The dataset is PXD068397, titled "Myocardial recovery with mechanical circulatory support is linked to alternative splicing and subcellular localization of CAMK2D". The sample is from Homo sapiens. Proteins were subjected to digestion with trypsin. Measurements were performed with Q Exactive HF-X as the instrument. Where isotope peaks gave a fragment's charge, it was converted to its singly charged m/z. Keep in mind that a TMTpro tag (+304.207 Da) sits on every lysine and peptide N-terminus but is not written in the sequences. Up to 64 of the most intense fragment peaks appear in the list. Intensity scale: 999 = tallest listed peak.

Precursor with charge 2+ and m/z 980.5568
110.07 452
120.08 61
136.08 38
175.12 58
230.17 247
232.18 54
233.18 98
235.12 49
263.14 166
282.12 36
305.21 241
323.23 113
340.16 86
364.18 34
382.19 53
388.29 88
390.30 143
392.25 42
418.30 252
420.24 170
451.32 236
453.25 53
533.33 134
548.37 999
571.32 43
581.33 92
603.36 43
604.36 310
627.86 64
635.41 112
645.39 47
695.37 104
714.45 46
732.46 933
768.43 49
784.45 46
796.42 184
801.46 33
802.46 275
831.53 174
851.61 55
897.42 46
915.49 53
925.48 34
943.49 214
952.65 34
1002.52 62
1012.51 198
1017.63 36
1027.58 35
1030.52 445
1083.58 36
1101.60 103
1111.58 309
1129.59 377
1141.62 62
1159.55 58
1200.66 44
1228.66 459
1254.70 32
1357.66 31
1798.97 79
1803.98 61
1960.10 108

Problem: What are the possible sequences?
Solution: IM[Dioxidation]NTFSVVPSPK
Posterior probability: 0.90
Alternative assignments: none close

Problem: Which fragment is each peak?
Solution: 120.08 imm(F), 305.21 intact tag, 390.30 a(1), 418.30 b(1), 451.32 y(1), 548.37 y(2), 581.33 b(2), 635.41 y(3), 695.37 b(3), 714.45 y(4)-H2O, 732.46 y(4), 768.43 a(4), 796.42 b(4), 831.53 y(5), 915.49 a(5), 925.48 b(5)-H2O, 943.49 b(5), 1002.52 a(6), 1012.51 b(6)-H2O, 1017.63 y(7), 1030.52 b(6), 1101.60 a(7), 1111.58 b(7)-H2O, 1129.59 b(7), 1200.66 a(8), 1228.66 b(8), 1960.10 p

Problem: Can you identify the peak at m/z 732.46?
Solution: m/z 732.46 is due to y(4), that is, the last 4 residues (PSPK), charge 1+.

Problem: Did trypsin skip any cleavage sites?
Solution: None.